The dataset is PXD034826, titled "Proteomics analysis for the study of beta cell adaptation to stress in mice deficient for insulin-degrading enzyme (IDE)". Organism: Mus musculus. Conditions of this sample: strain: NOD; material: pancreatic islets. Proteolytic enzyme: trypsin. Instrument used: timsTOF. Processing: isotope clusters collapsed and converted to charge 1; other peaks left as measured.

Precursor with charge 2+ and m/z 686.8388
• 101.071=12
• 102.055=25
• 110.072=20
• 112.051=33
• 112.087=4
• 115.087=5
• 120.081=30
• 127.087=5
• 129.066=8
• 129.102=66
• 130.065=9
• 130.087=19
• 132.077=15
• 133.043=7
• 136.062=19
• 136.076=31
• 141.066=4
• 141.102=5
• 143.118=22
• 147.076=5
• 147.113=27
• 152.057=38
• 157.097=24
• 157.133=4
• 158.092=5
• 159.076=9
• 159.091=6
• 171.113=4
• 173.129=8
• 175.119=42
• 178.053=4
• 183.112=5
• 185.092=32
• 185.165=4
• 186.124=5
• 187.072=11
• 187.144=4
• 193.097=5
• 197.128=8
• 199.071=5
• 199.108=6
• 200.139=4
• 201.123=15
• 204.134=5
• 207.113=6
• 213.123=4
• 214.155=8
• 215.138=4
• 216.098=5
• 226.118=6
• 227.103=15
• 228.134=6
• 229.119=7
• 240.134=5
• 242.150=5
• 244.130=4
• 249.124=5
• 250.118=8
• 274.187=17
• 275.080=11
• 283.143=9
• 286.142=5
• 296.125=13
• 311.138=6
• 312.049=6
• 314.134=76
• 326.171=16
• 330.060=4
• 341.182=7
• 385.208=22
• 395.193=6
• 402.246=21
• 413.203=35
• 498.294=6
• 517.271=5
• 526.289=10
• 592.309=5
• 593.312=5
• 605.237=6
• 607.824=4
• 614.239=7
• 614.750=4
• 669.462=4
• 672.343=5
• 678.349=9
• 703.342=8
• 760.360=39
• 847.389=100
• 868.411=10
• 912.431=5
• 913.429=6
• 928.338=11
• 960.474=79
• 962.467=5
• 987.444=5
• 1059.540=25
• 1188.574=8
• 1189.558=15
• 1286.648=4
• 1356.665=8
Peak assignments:
175.119: y1+ +R
274.187: y2+ +V
402.246: y4+ +GA
517.271: y5+ +D
703.342: y7+ +GE
760.360: y8+ +G
847.389: y9+ +S
960.474: y10+ +L
1059.540: y11+ +V
1188.574: y12+ +E
185.092: b2+ +SP
314.134: b3+ +E
413.203: b4+ +V
526.289: b5+ +L
158.092: y1-NH3+
296.125: b3-H2O+
395.193: b4-H2O+
157.097: a2+
286.142: a3+
385.208: a4+
498.294: a5+
101.071: internal GA-CO
129.066: internal GA
143.118: internal AV-CO
159.076: internal GE-CO
171.113: internal AV
173.129: internal LS-CO
183.112: internal LS-H2O
187.072: internal GE
199.108: internal PE-CO
201.123: internal LS
227.103: internal PE
228.134: internal GAV
229.119: internal EV
326.171: internal PEV
102.055: imm. E
112.087: imm. R-NH3
Sequence: SPEVLSGGEDGAVR
Assignment confidence: 99%
Error: +0.0 ppm
Explained intensity: 55%
Bonds covered: 10 of 13
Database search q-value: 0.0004
Organism: Mus musculus
Measured neutral mass: 1371.663 Da